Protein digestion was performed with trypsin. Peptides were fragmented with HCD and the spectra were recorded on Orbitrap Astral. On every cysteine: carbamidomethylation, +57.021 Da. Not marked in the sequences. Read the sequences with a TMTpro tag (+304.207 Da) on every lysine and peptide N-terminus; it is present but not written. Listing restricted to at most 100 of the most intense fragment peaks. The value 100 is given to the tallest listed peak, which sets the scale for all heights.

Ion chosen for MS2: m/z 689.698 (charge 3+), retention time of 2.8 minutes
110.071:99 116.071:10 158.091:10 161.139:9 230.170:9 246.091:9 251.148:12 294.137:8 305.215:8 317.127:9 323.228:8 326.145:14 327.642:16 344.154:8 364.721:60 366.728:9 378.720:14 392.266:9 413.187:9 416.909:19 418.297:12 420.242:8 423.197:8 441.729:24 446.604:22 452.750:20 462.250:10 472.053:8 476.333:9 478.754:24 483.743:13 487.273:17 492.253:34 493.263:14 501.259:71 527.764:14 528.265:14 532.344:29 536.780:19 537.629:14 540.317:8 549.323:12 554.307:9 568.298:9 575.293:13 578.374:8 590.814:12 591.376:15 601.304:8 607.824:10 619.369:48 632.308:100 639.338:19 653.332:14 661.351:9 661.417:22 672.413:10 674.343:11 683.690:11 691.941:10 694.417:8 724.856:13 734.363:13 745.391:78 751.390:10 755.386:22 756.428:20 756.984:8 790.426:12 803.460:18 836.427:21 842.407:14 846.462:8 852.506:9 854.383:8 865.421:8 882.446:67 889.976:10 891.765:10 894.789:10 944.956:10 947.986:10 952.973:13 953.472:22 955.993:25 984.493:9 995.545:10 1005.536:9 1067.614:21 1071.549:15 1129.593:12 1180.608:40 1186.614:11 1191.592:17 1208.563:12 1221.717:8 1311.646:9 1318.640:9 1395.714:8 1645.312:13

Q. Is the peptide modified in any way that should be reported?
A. Modifications to report: none.

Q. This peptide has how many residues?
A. 16 residues in total.

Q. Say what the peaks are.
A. 575.293 = y(5), 632.308 = y(6) +G, 745.391 = y(7) +L, 882.446 = y(8) +H, 441.729 = y(8)(2+), 995.545 = y(9) +L, 1180.608 = y(11) +NA, 590.814 = y(11)(2+), 1311.646 = y(12) +M, 724.856 = y(13)(2+) +H, 418.297 = b(1) +L, 532.344 = b(2) +N, 619.369 = b(3) +S, 756.428 = b(4) +H, 378.720 = b(4)(2+), 501.259 = b(6)(2+) +MN, 536.780 = b(7)(2+) +A, 790.426 = b(12)(2+), 889.976 = b(14)(2+) +QA, 158.091 = y(1)-17, 865.421 = y(8)-17, 984.493 = b(6)-17, 492.253 = b(6)-18(2+), 528.265 = b(7)-17(2+), 653.332 = b(9)-17(2+), 591.376 = a(3), 683.690 = parent-18(3+), 246.091 = internal-MN, 251.148 = internal-LH, 317.127 = internal-MNA, 344.154 = internal-GSQA, 110.071 = imm(H), 305.215 = tag ion

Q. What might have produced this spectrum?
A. LNSHMNALHLGSQANR
Assignment confidence: 0.99

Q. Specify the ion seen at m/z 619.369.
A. The ion b(3) accounts for m/z 619.369: the first 3 residues (LNS), charge 1+.

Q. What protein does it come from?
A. Glucose-6-phosphate 1-dehydrogenase (G6PD, P11413), residues 121 to 136.